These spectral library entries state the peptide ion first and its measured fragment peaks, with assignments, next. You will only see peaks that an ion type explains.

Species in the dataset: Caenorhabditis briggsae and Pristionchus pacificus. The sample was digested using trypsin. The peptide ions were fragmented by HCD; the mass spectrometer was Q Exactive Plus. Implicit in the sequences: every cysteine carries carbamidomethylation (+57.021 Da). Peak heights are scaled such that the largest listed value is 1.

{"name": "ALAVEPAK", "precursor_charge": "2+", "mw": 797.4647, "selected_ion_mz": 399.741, "masses": [70.066, 72.082, 84.045, 84.081, 86.097, 102.055, 129.103, 130.087, 143.118, 147.113, 157.134, 169.097, 171.113, 185.129, 201.124, 218.150, 229.117, 256.166, 297.193, 300.155, 315.203, 364.222, 426.234, 444.246, 543.314, 614.351, 727.432], "heights": [0.049, 0.114, 0.020, 0.059, 0.689, 0.010, 0.081, 0.022, 0.054, 0.065, 1.000, 0.012, 0.049, 0.431, 0.041, 0.021, 0.022, 0.053, 0.017, 0.012, 0.318, 0.018, 0.056, 0.065, 0.096, 0.507, 0.020], "ion": ["immonium P", "immonium V", "immonium E-H2O", "immonium K-NH3", "immonium L/I", "immonium E", "y1-H2O", "y1-NH3", "int AV-CO", "y1", "a2", "int PA", "int AV", "b2", "y2-NH3", "y2", "int VE", "b3", "y3-H2O", "int AVE", "y3", "y7 2+", "y4-H2O", "y4", "y5", "y6", "y7"]}
Chance of being right: 99%

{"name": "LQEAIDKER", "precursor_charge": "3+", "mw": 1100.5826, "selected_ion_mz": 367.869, "masses": [84.045, 84.082, 86.097, 88.040, 101.071, 102.056, 112.087, 157.134, 173.092, 175.119, 185.129, 201.086, 216.632, 225.124, 230.114, 240.097, 242.150, 258.109, 274.147, 304.162, 330.687, 366.206, 421.722, 430.728, 432.258, 485.752, 486.245, 494.757, 547.284, 660.368, 731.405], "heights": [0.039, 0.079, 1.000, 0.023, 0.025, 0.022, 0.015, 0.062, 0.026, 0.073, 0.035, 0.020, 0.015, 0.018, 0.016, 0.012, 0.029, 0.018, 0.019, 0.031, 0.042, 0.051, 0.120, 0.071, 0.065, 0.154, 0.321, 0.044, 0.100, 0.040, 0.045], "ion": ["immonium E-H2O", "immonium K-NH3", "immonium L/I", "immonium D", "immonium Q", "immonium E", "immonium R-NH3", "int AI-CO", "int EA-CO", "y1", "int AI", "int EA", "y3 2+", "b2-NH3", "int QE-CO", "int QE-H2O", "b2", "int QE", "y4 2+", "y2", "y5 2+", "y6 2+", "y7-H2O 2+", "y7 2+", "y3", "y8-H2O 2+", "y8-NH3 2+", "y8 2+", "y4", "y5", "y6"]}
Chance of being right: 99%

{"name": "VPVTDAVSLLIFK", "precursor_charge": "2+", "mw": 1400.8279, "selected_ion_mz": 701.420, "masses": [120.081, 129.102, 130.087, 147.113, 169.134, 173.129, 197.129, 201.123, 258.145, 294.182, 296.197, 298.176, 397.244, 407.265, 413.203, 484.240, 512.272, 520.348, 583.308, 642.882, 651.887, 720.467, 819.537, 890.574, 1005.599, 1106.648, 1188.678, 1205.716, 1302.772], "heights": [0.274, 0.153, 0.079, 0.256, 0.678, 0.036, 1.000, 0.060, 0.052, 0.303, 0.169, 0.133, 0.049, 0.088, 0.084, 0.066, 0.058, 0.051, 0.088, 0.148, 0.885, 0.172, 0.114, 0.121, 0.218, 0.686, 0.054, 0.253, 0.071], "ion": ["immonium F", "y1-H2O", "y1-NH3", "y1", "a2", "int VT-CO", "b2", "int VT", "int AVS", "y2", "b3", "int PVT", "b4", "y3", "int PVTD", "int PVTDA", "b5", "y4", "b6", "y12-H2O 2+", "y12 2+", "y6", "y7", "y8", "y9", "y10", "y11-NH3", "y11", "y12"]}
Chance of being right: 99%